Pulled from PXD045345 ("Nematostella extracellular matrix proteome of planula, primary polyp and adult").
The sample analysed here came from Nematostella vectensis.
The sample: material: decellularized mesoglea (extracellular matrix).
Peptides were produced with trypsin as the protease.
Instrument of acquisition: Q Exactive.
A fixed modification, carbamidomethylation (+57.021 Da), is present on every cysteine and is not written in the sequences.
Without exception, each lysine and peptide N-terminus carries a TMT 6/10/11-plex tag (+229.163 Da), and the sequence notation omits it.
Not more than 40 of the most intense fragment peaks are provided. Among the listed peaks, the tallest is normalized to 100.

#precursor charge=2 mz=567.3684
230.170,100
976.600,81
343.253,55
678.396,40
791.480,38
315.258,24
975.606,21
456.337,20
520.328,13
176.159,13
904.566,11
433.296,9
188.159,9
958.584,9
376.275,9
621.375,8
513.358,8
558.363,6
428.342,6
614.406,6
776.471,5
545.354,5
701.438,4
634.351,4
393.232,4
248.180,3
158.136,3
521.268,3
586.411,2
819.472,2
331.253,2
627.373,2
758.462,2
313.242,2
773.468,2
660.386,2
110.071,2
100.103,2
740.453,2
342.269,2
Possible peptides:
1. LIGTSGK (99%)
Elemental formula: C45[13C]8H94N10[15N]2O14 | Calculated mass: 1132.7222 Da | Precursor error: +0.1 ppm | Share of listed intensity explained: 66% | Precursor neutral mass: 1132.722 Da
Assignments:
y1	376.28
y2	433.30
y3	520.33
y4	621.38
y5	678.40
y6	791.48
b1	343.25
b2	456.34
b3	513.36
b4	614.41
b5	701.44
b6	758.46
y5-H2O	660.39
y6-H2O	773.47
b6-H2O	740.45
a1	315.26
a2	428.34
a4	586.41
precursor-H2O++	558.36
intact tag	230.17